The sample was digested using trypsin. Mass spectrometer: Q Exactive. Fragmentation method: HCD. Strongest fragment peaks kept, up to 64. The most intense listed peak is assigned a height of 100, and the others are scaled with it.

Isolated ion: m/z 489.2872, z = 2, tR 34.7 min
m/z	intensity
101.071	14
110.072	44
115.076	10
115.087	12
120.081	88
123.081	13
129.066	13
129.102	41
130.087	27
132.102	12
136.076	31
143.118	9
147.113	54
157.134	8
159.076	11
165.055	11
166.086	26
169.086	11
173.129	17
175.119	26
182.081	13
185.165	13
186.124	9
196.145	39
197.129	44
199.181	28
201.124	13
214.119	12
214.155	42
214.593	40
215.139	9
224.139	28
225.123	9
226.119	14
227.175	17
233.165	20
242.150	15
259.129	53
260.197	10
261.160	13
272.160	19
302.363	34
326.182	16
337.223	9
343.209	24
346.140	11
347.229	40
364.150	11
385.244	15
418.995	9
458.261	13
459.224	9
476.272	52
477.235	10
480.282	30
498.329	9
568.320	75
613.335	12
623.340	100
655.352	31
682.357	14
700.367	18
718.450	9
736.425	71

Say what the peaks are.
147.11	y1
260.20	y2
347.23	y3
476.27	y4
623.34	y5
736.43	y6
242.15	b2
129.10	y1-18
130.09	y1-17
458.26	y4-18
224.14	b2-18
225.12	b2-17
337.22	b3-18
613.34	b5-18
700.37	b6-18
101.07	a1
214.16	a2
480.28	parent-18^2
173.13	int SI-28
199.18	int LL-28
201.12	int SI
227.18	int LL
233.17	int LF-28
261.16	int LF
346.14	int FES-18
364.15	int FES
477.24	int LFES
120.08	F immonium

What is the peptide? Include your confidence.
QLLFESIK
Reliability: 99%

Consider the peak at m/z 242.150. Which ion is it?
mz=242.150; ion=b2; description=the first 2 residues (QL), charge 1+

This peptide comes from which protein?
YdgA family protein (O6C86_02860, A0AAP3MBG5), residues 412 to 419; the same sequence is also encoded elsewhere (other genes: 3).

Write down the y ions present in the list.
y1, y2, y3, y4, y5 and y6.

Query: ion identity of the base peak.
m/z 623.340 corresponds to y5, i.e. the last 5 residues (FESIK), charge 1+.